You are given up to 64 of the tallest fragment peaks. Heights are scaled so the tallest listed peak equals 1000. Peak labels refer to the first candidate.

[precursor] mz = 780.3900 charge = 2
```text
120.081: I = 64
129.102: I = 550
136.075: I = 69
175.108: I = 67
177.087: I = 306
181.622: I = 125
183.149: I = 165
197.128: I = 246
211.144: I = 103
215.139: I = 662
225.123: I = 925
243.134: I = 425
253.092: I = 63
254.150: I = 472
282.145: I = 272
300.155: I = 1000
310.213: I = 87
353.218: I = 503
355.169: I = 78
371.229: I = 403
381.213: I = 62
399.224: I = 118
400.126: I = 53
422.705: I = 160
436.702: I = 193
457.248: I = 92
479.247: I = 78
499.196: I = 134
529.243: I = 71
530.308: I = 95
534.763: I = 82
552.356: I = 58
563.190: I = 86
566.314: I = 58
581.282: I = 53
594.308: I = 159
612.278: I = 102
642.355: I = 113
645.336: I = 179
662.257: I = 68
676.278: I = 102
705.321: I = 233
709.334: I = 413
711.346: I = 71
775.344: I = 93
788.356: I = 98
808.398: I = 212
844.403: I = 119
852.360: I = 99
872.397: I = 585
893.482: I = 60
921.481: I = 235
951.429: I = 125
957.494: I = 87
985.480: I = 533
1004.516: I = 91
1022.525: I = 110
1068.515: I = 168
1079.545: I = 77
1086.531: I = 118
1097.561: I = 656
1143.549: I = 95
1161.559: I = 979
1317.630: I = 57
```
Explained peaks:
136.075 Imm-Y
177.087 y(2)+
215.139 a(2)+
225.123 b(2)-H2O+
243.134 b(2)+
254.150 internal-GVP
282.145 b(3)-H2O+
300.155 b(3)+
310.213 internal-VPI
371.229 a(4)+
381.213 b(4)-H2O+
399.224 b(4)+
400.126 internal-M[Oxidation]HD
457.248 internal-PIVM[Oxidation]
499.196 internal-VM[Oxidation]HD
529.243 internal-HDYL
563.190 internal-M[Oxidation]HDY
581.282 y(10)++
594.308 internal-PIVM[Oxidation]H
705.321 y(6)+
709.334 internal-PIVM[Oxidation]HD
788.356 y(7)-CH4SO+
852.360 y(7)+
951.429 y(8)+
1097.561 y(10)-CH4SO+
1143.549 y(10)-H2O+
1161.559 y(10)+
Top candidate: ELGVPIVM[Oxidation]HDYLTG
Confidence: 99%
Modifications: oxidation on M8; Formula: C70H110N16O22S; Calculated monoisotopic mass: 1558.7701 Da; Cleavages seen: 7 of 13

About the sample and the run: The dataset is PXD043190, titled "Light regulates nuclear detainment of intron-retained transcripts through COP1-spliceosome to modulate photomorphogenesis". Derived from Arabidopsis thaliana. Recorded for this sample: genotype: DCS2 overexpression (YFP tag); treatment: immunoprecipitation bait DCS2 (YFP tag). The digesting enzyme was trypsin. Measured on Orbitrap Fusion (HCD).